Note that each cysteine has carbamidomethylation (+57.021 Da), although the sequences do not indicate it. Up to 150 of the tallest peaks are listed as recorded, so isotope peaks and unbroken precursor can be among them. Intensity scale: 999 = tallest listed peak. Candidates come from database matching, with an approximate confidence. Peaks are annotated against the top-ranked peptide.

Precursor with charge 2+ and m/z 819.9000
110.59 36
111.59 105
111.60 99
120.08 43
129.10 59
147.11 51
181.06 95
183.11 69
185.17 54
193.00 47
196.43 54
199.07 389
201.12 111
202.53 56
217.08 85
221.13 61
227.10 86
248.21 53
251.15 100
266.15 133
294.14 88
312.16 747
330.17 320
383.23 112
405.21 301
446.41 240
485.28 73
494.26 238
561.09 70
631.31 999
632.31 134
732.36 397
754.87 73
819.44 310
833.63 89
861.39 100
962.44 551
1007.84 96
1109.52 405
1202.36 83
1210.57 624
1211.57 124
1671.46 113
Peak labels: y6+ 631.31 | b3-H2O+ 312.16 | y11+ 1210.57 | y9+ 962.44 | y10+ 1109.52 | y7+ 732.36 | b2-H2O+ 199.07 | b3+ 330.17 | y4+ 405.21 | y6+ M+1 632.31 | y11+ M+1 1211.57 | int. SL 201.12 | y8+ 861.39 | int. PE 227.10 | b2+ 217.08 | int. SL-H2O 183.11 | y1-H2O+ 129.10 | y1+ 147.11 | imm(F) 120.08
Likeliest peptide: ESLVTFTETPENGSK - secure
Monoisotopic mass: 1637.7784 Da | Matched intensity: 69% | Cleavages seen: 10 of 14 | From protein: T-cell surface protein tactile (CD96, P40200) | Protein's organism: Homo sapiens | Observed mass: 1637.785 Da | Residues whose order the peaks leave open: E1-S2, P10-E11, N12-S14

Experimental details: The biological source of the sample is Homo sapiens. The technique used to fragment the peptides was HCD.